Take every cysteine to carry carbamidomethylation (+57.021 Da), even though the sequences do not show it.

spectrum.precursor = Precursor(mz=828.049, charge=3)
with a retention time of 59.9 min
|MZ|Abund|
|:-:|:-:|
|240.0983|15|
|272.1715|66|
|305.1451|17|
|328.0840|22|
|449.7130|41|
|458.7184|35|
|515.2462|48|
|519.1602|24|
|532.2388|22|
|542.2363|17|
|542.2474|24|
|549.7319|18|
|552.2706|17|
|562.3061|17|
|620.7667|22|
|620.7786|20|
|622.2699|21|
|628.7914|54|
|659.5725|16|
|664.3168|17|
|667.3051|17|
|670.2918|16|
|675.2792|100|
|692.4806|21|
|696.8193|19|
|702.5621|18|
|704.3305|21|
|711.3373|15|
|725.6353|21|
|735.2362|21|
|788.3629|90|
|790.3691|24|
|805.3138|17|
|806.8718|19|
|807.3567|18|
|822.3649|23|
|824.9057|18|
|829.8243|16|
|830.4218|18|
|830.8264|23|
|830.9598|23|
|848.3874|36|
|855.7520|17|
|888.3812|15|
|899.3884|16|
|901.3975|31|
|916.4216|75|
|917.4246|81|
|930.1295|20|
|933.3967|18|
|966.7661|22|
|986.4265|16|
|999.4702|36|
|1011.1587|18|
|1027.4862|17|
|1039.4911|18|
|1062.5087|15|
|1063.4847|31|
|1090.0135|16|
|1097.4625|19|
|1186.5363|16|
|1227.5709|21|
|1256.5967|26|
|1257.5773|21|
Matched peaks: y2 +PR (272.1715); y4 +QD (515.2462); y5 +C (675.2792); y6 +L (788.3629); y7 +Q (916.4216); y7²⁺ (458.7184); y8 +F (1063.4847); y8²⁺ (532.2388); b12 (1256.5967); b12²⁺ (628.7914); y7-NH3 (899.3884); y7-H2O²⁺ (449.7130); y15-NH3²⁺ (933.3967); b19-NH3²⁺ (1097.4625); precursor-NH3³⁺ (822.3649); y7 M+1 (917.4246)
Sequence: SAEQAIYHGIDAYFQLCQDPR [high]
Calculated mass: 2481.1383 Da
Share of listed intensity explained: 44%
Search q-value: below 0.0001

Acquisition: Sample details: organism: Macaca fascicularis; material: sperm. Proteins were cut into peptides with trypsin. Spectrometer: timsTOF Pro.